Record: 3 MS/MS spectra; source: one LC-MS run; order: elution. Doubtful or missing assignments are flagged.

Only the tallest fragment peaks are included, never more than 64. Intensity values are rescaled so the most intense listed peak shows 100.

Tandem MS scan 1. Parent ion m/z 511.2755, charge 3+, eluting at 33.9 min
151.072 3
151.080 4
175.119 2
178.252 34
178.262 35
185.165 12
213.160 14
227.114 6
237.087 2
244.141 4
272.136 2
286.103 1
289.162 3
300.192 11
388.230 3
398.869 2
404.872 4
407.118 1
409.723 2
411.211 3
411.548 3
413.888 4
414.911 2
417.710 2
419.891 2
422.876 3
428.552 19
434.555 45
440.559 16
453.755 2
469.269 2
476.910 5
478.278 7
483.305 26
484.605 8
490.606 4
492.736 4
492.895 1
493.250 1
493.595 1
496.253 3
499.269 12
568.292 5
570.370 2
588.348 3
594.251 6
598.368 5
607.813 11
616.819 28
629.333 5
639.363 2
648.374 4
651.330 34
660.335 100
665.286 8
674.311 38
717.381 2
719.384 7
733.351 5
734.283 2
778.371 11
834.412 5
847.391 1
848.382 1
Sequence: VLSTRKHEQMFR
Confidence: 50%
Lower-ranked matches: none
Matched peaks:
175.119 y1 +R
227.114 y3^2 +MF
847.391 y6 +HEQ
616.819 y9^2 +TRK
411.548 y9^3
660.335 y10^2 +S
440.559 y10^3
213.160 b2 +VL
300.192 b3 +S
607.813 y9-18^2
651.330 y10-18^2
185.165 a2

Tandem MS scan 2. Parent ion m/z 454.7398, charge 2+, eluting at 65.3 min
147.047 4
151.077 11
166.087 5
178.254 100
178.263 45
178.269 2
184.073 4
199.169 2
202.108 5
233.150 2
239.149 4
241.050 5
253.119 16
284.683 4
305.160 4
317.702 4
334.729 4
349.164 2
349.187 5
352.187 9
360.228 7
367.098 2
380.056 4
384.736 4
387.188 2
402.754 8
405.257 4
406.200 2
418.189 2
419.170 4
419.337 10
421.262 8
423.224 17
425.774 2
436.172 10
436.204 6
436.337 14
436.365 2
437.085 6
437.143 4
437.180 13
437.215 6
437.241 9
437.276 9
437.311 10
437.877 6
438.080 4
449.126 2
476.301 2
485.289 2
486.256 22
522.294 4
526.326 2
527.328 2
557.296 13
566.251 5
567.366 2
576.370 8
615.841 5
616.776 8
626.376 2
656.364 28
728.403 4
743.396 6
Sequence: SAVEVAVSF
Confidence: 90%
Lower-ranked matches: none
Molecular formula: C41H65N9O14; Mass error: -0.1 ppm
Matched peaks:
166.087 y1 +F
253.119 y2 +S
352.187 y3 +V
423.224 y4 +A
522.294 y5 +V
387.188 b4
486.256 b5 +V
557.296 b6 +A
656.364 b7 +V
743.396 b8 +S

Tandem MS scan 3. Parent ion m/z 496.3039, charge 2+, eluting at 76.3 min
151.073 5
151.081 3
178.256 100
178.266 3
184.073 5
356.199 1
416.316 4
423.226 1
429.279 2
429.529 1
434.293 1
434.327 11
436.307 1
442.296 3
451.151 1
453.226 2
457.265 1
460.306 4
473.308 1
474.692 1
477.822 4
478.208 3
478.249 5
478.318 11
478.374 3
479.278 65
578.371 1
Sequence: no confident match

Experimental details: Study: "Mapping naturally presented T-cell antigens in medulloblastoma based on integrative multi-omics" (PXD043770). Origin (species): Homo sapiens. Conditions of this sample: material: brain tumor tissue; clinical group: medulloblastoma; extract: HLA class I immunoprecipitation (W6/32). The peptides were not produced by a protease digestion step. Instrument = Orbitrap Fusion Lumos; fragmentation = CID.